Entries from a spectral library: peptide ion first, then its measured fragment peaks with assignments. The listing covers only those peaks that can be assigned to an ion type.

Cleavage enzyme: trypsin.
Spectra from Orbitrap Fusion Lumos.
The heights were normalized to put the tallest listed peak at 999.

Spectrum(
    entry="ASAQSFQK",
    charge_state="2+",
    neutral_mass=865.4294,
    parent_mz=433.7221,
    peak_list={129.101: (999, "y1-H2O"), 778.365: (862, "y7-NH3"), 147.112: (823, "y1"), 708.368: (530, "y6"), 509.271: (502, "y4"), 159.076: (415, "b2"), 620.303: (403, "y5-NH3"), 258.144: (391, "y2-NH3"), 130.086: (383, "y1-NH3"), 637.332: (300, "y5"), 120.080: (299, "imm(F)"), 795.403: (290, "y7"), 101.070: (252, "imm(Q)"), 275.171: (175, "y2"), 422.240: (174, "y3"), 619.315: (170, "y5-H2O"), 257.160: (144, "y2-H2O"), 212.103: (138, "b3-H2O"), 141.065: (113, "b2-H2O")}
)
Estimated confidence: almost certain

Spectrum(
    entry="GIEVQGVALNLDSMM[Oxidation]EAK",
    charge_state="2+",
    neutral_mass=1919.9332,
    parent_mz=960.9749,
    peak_list={300.155: (999, "b3"), 1330.657: (716, "y13-CH4SO"), 1238.565: (655, "y11"), 990.451: (591, "y9-CH4SO"), 763.324: (492, "y7-CH4SO"), 648.300: (477, "y6-CH4SO"), 712.296: (464, "y6"), 339.166: (461, "EVQ-H2O internal"), 228.134: (415, "GVA internal"), 1054.456: (345, "y9"), 285.156: (333, "VQG internal"), 1394.662: (322, "y13"), 1167.552: (310, "y10"), 876.410: (264, "y8-CH4SO"), 827.329: (254, "y7"), 430.229: (250, "y4-CH4SO"), 494.224: (246, "y4"), 299.172: (191, "ALN internal"), 561.267: (185, "y5-CH4SO"), 566.297: (170, "b6-H2O"), 625.268: (168, "y5"), 940.405: (150, "y8"), 356.191: (149, "QGVA internal"), 201.123: (149, "y2-NH3"), 347.193: (142, "y3"), 218.149: (139, "y2"), 357.175: (137, "EVQ internal"), 1505.673: (133, "y14-NH3"), 329.182: (123, "y3-H2O"), 399.226: (108, "b4"), 809.315: (107, "y7-H2O"), 665.356: (100, "b7-H2O"), 371.231: (88, "a4"), 200.139: (86, "y2-H2O"), 510.257: (85, "b5-NH3")}
)
Estimated confidence: highly likely
Runners-up: GIEVQGVALNLDSM[Oxidation]MEAK	less likely

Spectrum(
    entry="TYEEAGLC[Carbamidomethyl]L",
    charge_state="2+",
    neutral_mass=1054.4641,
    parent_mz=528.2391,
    peak_list={133.043: (999, "imm(C(cam))"), 292.132: (791, "y2"), 237.123: (774, "a2"), 633.251: (429, "b6-H2O"), 132.102: (413, "y1"), 651.261: (336, "b6"), 274.122: (324, "y2-H2O"), 136.076: (317, "imm(Y)"), 265.119: (306, "b2"), 394.160: (167, "b3"), 422.156: (128, "YEE internal"), 330.130: (124, "EEA internal"), 746.334: (120, "b7-H2O"), 312.120: (115, "EEA-H2O internal"), 523.202: (111, "b4"), 623.266: (84, "a6"), 764.346: (73, "b7"), 505.196: (68, "b4-H2O"), 247.109: (65, "b2-H2O"), 387.152: (61, "EEAG internal"), 376.150: (59, "b3-H2O"), 576.232: (55, "b5-H2O"), 594.242: (47, "b5"), 242.150: (47, "AGL internal"), 258.108: (47, "EAG internal")}
)
Estimated confidence: almost certain

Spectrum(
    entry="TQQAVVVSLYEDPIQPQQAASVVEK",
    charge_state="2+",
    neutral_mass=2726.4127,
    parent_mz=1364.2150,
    peak_list={1056.568: (999, "y10"), 1394.765: (440, "y13"), 429.209: (312, "b4"), 528.278: (279, "b5"), 358.172: (218, "b3"), 1167.606: (217, "y11-NH3"), 627.346: (181, "b6"), 230.113: (166, "b2"), 354.177: (159, "QPQ internal"), 703.396: (134, "y7"), 496.251: (134, "PQQAA internal"), 299.171: (132, "QAV internal"), 561.323: (131, "y5"), 1509.786: (115, "y14"), 1184.626: (114, "y11"), 425.213: (109, "PQQA internal"), 632.361: (106, "y6"), 375.223: (99, "y3"), 1039.550: (92, "y10-NH3"), 510.268: (90, "b5-H2O"), 339.202: (87, "PIQ internal"), 1801.910: (87, "y16"), 398.239: (75, "QAVV internal"), 609.335: (68, "b6-H2O"), 831.458: (68, "y8"), 726.414: (67, "b7"), 257.124: (61, "QQ internal"), 500.284: (60, "a5"), 226.118: (57, "QP internal"), 692.370: (53, "PIQPQQ internal"), 200.102: (50, "QA internal"), 1914.988: (48, "y17"), 258.144: (44, "y2-H2O"), 276.155: (43, "y2"), 474.292: (41, "y4"), 1038.550: (40, "y10-H2O"), 328.162: (39, "QQA internal"), 411.200: (39, "b4-H2O"), 1166.612: (38, "y11-H2O"), 427.228: (35, "QQAV internal"), 270.180: (35, "AVV internal"), 454.229: (34, "DPIQ internal"), 795.433: (31, "b8-H2O"), 1638.827: (30, "y15"), 340.161: (26, "b3-H2O"), 564.310: (25, "PIQPQ internal"), 408.139: (24, "YED internal"), 329.180: (24, "AASV internal")}
)
Estimated confidence: almost certain

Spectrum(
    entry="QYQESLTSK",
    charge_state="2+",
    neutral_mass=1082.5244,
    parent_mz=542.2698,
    peak_list={664.351: (999, "y6"), 775.383: (900, "y7-NH3"), 535.310: (789, "y5"), 792.409: (743, "y7"), 335.193: (637, "y3"), 774.398: (594, "y7-H2O"), 234.145: (550, "y2"), 403.162: (406, "b3-NH3"), 264.134: (369, "a2"), 646.340: (355, "y6-H2O"), 136.076: (287, "imm(Y)"), 618.257: (285, "b5-H2O"), 275.103: (280, "b2-NH3"), 274.119: (277, "b2-H2O"), 129.102: (266, "y1-H2O"), 147.112: (250, "y1"), 955.470: (218, "y8"), 292.130: (198, "b2"), 448.277: (181, "y4"), 731.335: (159, "b6-H2O"), 130.086: (124, "y1-NH3"), 531.219: (119, "b4-H2O"), 402.176: (105, "b3-H2O"), 258.109: (88, "QE internal"), 532.208: (78, "b4-NH3"), 832.378: (78, "b7-H2O"), 517.294: (72, "y5-H2O"), 919.408: (57, "b8-H2O"), 345.138: (47, "QES internal"), 327.129: (47, "QES-H2O internal"), 302.171: (44, "SLT internal"), 201.124: (43, "SL internal"), 284.161: (40, "SLT-H2O internal"), 317.182: (40, "y3-H2O"), 215.139: (38, "LT internal")}
)
Estimated confidence: almost certain